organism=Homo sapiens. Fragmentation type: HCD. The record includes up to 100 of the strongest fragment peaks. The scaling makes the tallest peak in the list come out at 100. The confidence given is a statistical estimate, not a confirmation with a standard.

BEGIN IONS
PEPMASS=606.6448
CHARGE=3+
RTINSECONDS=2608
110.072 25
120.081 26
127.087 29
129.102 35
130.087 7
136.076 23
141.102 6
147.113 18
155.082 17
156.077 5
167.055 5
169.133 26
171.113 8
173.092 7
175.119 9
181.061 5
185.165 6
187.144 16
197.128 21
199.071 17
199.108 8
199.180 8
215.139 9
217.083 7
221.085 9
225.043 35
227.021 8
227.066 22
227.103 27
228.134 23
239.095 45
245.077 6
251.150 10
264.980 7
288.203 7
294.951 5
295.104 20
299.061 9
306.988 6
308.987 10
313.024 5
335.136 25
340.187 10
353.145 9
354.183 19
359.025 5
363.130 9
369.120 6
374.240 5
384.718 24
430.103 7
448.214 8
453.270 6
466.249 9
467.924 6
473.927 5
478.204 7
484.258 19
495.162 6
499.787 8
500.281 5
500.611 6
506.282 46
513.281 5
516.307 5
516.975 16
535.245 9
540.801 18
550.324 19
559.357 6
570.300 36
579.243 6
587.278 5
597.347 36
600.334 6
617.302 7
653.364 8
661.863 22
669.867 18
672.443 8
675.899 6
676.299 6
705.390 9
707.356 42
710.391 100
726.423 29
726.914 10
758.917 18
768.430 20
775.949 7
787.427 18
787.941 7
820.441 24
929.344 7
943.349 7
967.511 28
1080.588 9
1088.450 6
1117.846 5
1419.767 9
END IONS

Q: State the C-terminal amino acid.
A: Residue: lysine (K).

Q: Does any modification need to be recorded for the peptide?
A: No, there is none to report.

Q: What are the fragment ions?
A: 110.072 = imm H | 120.081 = imm F | 129.102 = y(1)-H2O | 130.087 = y(1)-NH3 | 147.113 = y(1) | 217.083 = a(2) | 227.066 = b(2)-H2O | 245.077 = b(2) | 340.187 = int(PEL) | 354.183 = y(7)^2 | 453.270 = int(PELL) | 484.258 = y(9)^2 | 506.282 = y(14)^3 | 513.281 = y(5) | 540.801 = y(10)^2 | 550.324 = int(PPELL) | 570.300 = y(6) | 597.347 = y(11)^2 | 661.863 = y(12)^2 | 707.356 = y(7) | 710.391 = y(13)^2 | 758.917 = y(14)^2 | 787.427 = y(15)^2 | 820.441 = y(8) | 967.511 = y(9) | 1080.588 = y(10) | 1419.767 = y(13)

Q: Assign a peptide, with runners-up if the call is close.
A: EDGPPELLFIHGGHTAK - very high, 99%